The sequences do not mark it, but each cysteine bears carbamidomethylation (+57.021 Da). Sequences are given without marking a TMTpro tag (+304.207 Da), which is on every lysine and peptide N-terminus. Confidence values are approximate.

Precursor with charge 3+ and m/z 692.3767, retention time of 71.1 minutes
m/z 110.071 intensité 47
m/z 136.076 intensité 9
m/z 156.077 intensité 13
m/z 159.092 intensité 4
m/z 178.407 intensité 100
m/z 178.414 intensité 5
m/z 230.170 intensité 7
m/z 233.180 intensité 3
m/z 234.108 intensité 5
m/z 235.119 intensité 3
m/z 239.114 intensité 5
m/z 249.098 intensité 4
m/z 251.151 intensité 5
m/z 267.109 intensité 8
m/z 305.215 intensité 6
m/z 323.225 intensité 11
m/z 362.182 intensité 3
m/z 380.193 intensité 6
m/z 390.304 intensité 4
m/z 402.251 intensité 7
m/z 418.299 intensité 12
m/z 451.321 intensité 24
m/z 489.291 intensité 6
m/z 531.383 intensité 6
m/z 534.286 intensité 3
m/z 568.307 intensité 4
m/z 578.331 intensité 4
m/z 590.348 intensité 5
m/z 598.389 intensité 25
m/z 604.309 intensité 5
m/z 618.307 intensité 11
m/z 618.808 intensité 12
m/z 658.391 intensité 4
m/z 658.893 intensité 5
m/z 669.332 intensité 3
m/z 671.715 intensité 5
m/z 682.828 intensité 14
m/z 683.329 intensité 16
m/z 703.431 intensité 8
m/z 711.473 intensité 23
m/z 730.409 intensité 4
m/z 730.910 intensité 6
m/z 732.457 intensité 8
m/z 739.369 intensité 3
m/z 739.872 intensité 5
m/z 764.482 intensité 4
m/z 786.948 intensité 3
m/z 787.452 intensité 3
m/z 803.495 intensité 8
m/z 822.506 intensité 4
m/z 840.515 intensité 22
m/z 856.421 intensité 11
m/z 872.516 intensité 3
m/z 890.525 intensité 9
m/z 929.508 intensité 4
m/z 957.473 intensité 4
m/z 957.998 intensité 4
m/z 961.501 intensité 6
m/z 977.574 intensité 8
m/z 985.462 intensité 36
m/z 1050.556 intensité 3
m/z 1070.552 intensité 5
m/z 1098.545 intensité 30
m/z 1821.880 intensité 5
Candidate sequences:
#1 ICDYELHELFK | almost certain
PTMs: only the fixed ones | Calculated monoisotopic mass: 2074.1054 Da | Precursor mass error: +1.4 ppm | Matched intensity: 57% | Bonds covered: 9 of 10 | Measured neutral mass: 2074.108 Da | Termini: one end was not made by the enzyme | Residues whose order the peaks leave open: D3-Y4
Peak identities:
110.07 → imm. H
136.08 → imm. Y
239.11 → int(HE-CO)
249.10 → int(HE-H2O)
251.15 → int(LH)
267.11 → int(HE)
305.22 → intact tag
362.18 → int(ELH-H2O)
380.19 → int(ELH)
390.30 → a_1
418.30 → b_1
451.32 → y_1
489.29 → y_5 2+
578.33 → b_2
598.39 → y_2
618.31 → b_7 2+
618.81 → b_7 2+ 13C
682.83 → b_8 2+
683.33 → b_8 2+ 13C
711.47 → y_3
739.37 → b_9 2+
739.87 → b_9 2+ 13C
822.51 → y_4-H2O
840.52 → y_4
856.42 → b_4
957.47 → a_5
977.57 → y_5
985.46 → b_5
1070.55 → a_6
1098.55 → b_6

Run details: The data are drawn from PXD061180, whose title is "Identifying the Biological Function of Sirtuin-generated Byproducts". Species sampled: Homo sapiens. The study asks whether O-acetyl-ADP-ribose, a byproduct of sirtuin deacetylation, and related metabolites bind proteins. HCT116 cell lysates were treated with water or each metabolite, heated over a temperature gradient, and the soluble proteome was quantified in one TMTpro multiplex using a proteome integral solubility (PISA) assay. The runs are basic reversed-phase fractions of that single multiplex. Conditions of this sample: strain: HCT116; material: cell lysate; extract: soluble fraction after 48-58 °C heat gradient; multiplexed treatments: water control, O-acetyl-ADP-ribose, ADP-ribose, nicotinamide, NAD, AMP (1 mM each). Proteins were digested with trypsin. Run on Orbitrap Fusion Lumos, fragmented with HCD.